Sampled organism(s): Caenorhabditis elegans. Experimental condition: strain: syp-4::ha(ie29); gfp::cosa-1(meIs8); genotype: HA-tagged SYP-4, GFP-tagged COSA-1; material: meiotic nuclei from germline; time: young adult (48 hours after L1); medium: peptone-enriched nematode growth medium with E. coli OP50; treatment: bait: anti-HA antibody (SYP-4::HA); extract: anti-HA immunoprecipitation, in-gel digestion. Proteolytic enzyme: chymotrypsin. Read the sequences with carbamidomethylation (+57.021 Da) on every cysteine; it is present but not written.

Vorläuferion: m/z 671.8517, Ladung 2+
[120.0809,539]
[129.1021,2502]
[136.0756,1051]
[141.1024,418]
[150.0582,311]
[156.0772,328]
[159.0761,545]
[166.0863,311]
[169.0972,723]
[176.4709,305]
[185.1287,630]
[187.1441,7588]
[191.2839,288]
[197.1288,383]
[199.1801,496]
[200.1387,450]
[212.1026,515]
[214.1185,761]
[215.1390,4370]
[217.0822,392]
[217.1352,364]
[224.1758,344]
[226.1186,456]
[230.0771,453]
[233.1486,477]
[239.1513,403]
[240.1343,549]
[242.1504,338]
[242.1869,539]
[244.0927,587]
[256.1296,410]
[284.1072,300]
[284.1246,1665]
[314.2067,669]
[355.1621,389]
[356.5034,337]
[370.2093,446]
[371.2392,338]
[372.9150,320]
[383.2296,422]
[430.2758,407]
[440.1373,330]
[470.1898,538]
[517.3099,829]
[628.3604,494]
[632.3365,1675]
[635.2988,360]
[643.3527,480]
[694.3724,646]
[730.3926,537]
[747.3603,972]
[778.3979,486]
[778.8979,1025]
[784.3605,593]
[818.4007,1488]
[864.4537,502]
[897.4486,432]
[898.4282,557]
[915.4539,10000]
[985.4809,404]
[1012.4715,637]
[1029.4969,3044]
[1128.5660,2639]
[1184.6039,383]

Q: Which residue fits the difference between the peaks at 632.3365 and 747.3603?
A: The gap amounts to 115.0238; the matching residue is aspartate (D) at residue mass 115.0269.

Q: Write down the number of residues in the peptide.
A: The peptide has 12 residues.

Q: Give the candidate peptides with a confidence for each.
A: TIVNPADDRQTL (confidence 99%)

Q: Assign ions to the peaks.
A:
mz,ion
233.1486,y2
517.3099,y4
632.3365,y5
747.3603,y6
818.4007,y7
915.4539,y8
1029.4969,y9
1128.5660,y10
215.1390,b2
314.2067,b3
897.4486,y8-H2O
898.4282,y8-NH3
1012.4715,y9-NH3
197.1288,b2-H2O
187.1441,a2
141.1024,PA-CO internal
169.0972,PA internal
212.1026,NP internal
214.1185,VN internal
284.1246,PAD internal

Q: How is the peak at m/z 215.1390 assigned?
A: m/z 215.1390: b2, the first 2 residues (TI), charge 1+.

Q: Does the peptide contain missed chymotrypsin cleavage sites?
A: Zero missed sites.

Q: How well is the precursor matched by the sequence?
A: From the calculated m/z, 671.8517, an error of 0.0 ppm follows.

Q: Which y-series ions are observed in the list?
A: y2, y4, y5, y6, y7, y8, y9 and y10.